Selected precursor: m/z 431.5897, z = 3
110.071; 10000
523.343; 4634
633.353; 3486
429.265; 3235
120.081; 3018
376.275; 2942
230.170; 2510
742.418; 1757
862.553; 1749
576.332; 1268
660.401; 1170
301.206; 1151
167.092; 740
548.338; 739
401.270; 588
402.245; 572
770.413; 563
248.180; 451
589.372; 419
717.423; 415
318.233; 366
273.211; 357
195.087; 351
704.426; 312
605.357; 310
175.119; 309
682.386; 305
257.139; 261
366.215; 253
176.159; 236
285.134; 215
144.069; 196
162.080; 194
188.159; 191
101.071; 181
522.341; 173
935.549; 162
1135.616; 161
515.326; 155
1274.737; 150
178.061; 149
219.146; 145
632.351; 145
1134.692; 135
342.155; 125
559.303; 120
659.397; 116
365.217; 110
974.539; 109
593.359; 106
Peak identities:
| m/z | ion |
|---|---|
| 376.275 | y1 |
| 523.343 | y2 |
| 660.401 | y3 |
| 717.423 | y4 |
| 301.206 | b1 |
| 429.265 | b2 |
| 576.332 | b3 |
| 633.353 | b4 |
| 770.413 | b5 |
| 559.303 | b3-NH3 |
| 273.211 | a1 |
| 401.270 | a2 |
| 548.338 | a3 |
| 605.357 | a4 |
| 742.418 | a5 |
| 167.092 | internal-GH-CO |
| 195.087 | internal-GH |
| 257.139 | internal-HF-CO |
| 285.134 | internal-HF |
| 342.155 | internal-FGH |
| 101.071 | immonium Q |
| 110.071 | immonium H |
| 120.081 | immonium F |
| 230.170 | intact tag |
Proposed peptide: (+229.16)-AQFGHFK(+229.16)
How sure: near certain, 99%
Modifications: a TMT 6/10/11-plex tag on the N-terminus and a TMT 6/10/11-plex tag on K7 | Molecular formula: C56[13C]8H95N13[15N]2O13 | Calculated monoisotopic mass: 1291.7443 Da | Precursor mass error: +2.3 ppm | Explained intensity: 84% | Backbone bonds with an ion: 6 of 6 | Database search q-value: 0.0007 | Protein match: Large ribosomal subunit protein uL3m (NEMVEDRAFT_v1g128033, A7SQV4) | Position in protein: 75-81 | Measured neutral mass: 1291.747 Da | Stretches of unproven order: none

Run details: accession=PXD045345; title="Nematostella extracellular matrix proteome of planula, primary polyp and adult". Organism: Nematostella vectensis. Conditions of this sample: material: decellularized mesoglea (extracellular matrix). Protease: trypsin. MS/MS acquired on Q Exactive.